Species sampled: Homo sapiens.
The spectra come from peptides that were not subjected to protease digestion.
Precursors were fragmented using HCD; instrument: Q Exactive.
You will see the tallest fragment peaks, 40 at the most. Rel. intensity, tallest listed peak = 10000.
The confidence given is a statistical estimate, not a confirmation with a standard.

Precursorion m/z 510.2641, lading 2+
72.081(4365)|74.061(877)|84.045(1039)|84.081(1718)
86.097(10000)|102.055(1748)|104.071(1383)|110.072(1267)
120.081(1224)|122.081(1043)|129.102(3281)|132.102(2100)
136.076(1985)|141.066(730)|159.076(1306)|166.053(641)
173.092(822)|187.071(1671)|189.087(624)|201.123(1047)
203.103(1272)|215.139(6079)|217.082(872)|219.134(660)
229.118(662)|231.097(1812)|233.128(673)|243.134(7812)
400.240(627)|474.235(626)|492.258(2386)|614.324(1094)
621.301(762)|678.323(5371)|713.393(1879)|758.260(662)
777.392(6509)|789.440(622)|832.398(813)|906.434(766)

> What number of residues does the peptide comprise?
Residues: 9.

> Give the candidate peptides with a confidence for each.
LEVGEVRAM(+15.99)
Certainty: confident

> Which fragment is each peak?
imm V at 72.081, imm E-H2O at 84.045, imm L/I at 86.097, imm E at 102.055, internal GE-CO at 159.076, y1+ at 166.053, y2-CH4SO+ at 173.092, internal GE at 187.071, internal EV-CO at 201.123, a2+ at 215.139, internal EV at 229.118, b2+ at 243.134, y4+ at 492.258, y6-CH4SO+ at 614.324, y5+ at 621.301, y6+ at 678.323, y7-CH4SO+ at 713.393, y7+ at 777.392, y8+ at 906.434

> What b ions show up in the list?
b2.

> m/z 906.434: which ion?
At m/z 906.434: y8+, corresponding to the last 8 residues (EVGEVRAM), charge 1+.

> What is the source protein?
GTPase-activating protein and VPS9 domain-containing protein 1 (GAPVD1, Q14C86), residues 297 to 305.